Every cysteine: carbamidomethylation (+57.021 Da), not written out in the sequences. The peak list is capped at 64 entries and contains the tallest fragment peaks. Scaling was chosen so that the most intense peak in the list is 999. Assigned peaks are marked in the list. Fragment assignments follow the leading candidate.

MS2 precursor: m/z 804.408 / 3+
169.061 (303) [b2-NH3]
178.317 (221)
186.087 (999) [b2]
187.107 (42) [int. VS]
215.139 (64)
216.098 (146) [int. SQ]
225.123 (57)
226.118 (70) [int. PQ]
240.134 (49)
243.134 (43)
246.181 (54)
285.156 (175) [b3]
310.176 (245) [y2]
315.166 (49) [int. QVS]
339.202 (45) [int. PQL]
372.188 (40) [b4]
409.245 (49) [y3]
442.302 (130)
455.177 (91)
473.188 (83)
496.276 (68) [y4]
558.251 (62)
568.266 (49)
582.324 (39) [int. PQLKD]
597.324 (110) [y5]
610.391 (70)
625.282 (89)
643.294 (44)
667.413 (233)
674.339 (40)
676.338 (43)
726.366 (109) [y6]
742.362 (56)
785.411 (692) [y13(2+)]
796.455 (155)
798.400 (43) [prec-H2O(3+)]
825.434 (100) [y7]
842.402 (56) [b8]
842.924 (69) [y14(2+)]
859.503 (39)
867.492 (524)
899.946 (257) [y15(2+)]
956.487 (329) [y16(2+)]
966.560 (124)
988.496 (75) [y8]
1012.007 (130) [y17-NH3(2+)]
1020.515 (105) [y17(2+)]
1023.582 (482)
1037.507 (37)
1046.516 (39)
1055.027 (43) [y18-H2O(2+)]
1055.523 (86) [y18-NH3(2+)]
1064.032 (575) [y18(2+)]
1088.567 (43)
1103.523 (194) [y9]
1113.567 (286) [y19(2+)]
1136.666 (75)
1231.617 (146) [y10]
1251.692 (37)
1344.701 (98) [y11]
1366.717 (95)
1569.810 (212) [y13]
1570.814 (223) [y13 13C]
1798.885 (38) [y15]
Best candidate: GQVSQLNDPQLKDYVETSVYK
Assignment confidence: 99%
Molecular formula: C106H167N27O37 | Explained intensity: 67% | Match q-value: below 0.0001 | Order taken from the database: G1-Q2, P9-Q10, Y20-K21

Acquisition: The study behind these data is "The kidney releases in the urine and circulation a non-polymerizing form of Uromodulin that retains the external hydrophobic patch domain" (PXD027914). Experimental condition: organism: Homo sapiens; method: Orbitrap Fusion Lumos, trypsin digest, EThcD. Digestion enzyme: trypsin. For these spectra the fragmentation method was HCD.